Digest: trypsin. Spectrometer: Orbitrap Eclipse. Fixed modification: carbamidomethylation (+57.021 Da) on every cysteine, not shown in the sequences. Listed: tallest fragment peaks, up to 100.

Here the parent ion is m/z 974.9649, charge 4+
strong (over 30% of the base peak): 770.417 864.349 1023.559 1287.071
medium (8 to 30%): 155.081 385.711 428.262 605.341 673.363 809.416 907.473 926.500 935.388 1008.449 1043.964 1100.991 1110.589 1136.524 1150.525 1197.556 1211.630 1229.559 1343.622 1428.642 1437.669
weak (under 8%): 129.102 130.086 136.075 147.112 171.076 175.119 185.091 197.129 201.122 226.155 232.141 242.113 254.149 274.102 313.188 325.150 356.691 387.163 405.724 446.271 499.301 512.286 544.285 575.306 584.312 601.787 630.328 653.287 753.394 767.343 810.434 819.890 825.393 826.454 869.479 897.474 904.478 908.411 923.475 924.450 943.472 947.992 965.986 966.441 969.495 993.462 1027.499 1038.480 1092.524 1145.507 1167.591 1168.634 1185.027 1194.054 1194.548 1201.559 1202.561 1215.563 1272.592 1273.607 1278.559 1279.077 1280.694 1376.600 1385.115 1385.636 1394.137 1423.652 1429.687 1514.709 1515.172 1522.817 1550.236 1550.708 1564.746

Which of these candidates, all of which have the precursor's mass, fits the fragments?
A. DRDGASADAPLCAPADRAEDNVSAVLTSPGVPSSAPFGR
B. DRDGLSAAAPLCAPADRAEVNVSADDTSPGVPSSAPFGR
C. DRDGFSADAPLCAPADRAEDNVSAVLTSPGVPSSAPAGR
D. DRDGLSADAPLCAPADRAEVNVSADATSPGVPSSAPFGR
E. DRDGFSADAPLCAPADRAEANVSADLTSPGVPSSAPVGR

E, which is DRDGFSADAPLCAPADRAEANVSADLTSPGVPSSAPVGR.

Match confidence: 99%
Fragment annotation:
| m/z | ion |
|---|---|
| 175.119 | y1 |
| 232.141 | y2 |
| 428.262 | y4 |
| 499.301 | y5 |
| 673.363 | y7 |
| 770.417 | y8 |
| 385.711 | y8++ |
| 869.479 | y9 |
| 926.500 | y10 |
| 1023.559 | y11 |
| 512.286 | y11++ |
| 1110.589 | y12 |
| 1211.630 | y13 |
| 387.163 | b3 |
| 864.349 | b8 |
| 935.388 | b9 |
| 1145.507 | b11 |
| 653.287 | b12++ |
| 1376.600 | b13 |
| 908.411 | b17++ |
| 1008.449 | b19++ |
| 1043.964 | b20++ |
| 1100.991 | b21++ |
| 1150.525 | b22++ |
| 767.343 | b22+++ |
| 1194.054 | b23++ |
| 1229.559 | b24++ |
| 1287.071 | b25++ |
| 1343.622 | b26++ |
| 1394.137 | b27++ |
| 1437.669 | b28++ |
| 1514.709 | b30++ |
| 753.394 | y8-NH3 |
| 1185.027 | b23-H2O++ |
| 1278.559 | b25-NH3++ |
| 1385.115 | b27-H2O++ |
| 1385.636 | b27-NH3++ |
| 1428.642 | b28-H2O++ |
| 155.081 | internal-PG |
| 185.091 | internal-SP |
| 197.129 | internal-VP |
| 242.113 | internal-SPG |
| 254.149 | internal-PGV |
| 274.102 | internal-SAD |
| 1194.548 | b23++ isotope |